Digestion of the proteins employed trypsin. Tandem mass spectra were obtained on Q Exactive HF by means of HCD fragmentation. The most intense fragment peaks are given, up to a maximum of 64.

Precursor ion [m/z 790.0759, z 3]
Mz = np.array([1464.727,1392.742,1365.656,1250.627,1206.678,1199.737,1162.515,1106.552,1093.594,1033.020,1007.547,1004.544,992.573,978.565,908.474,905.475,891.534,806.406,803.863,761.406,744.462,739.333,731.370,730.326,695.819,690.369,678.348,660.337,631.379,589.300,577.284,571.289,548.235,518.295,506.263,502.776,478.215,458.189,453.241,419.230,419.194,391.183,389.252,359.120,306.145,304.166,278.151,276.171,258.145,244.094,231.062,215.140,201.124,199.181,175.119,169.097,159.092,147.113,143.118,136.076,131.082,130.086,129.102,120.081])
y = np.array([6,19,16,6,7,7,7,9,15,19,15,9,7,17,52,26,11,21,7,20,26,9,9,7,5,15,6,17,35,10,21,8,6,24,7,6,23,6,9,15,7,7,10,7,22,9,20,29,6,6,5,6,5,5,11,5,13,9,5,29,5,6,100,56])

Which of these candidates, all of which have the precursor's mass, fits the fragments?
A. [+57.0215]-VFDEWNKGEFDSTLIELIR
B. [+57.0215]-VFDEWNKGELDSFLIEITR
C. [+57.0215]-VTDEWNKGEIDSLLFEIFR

Answer: B

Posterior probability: 85%
Labelled peaks: imm(F) (120.081); a1 (129.102); imm(W) (159.092); y1 (175.119); internal-IT (215.140); b2 (304.166); y3 (389.252); b3 (419.194); y4 (518.295); b4 (548.235); y5 (631.379); b11(2+) (695.819); b12-18(2+) (730.326); b12(2+) (739.333); y6 (744.462); b13-18(2+) (803.863); y7 (891.534); y8 (978.565); y17(2+) (1033.020); y9 (1093.594); y18(2+) (1106.552); b9 (1162.515); y10 (1206.678); y12 (1392.742)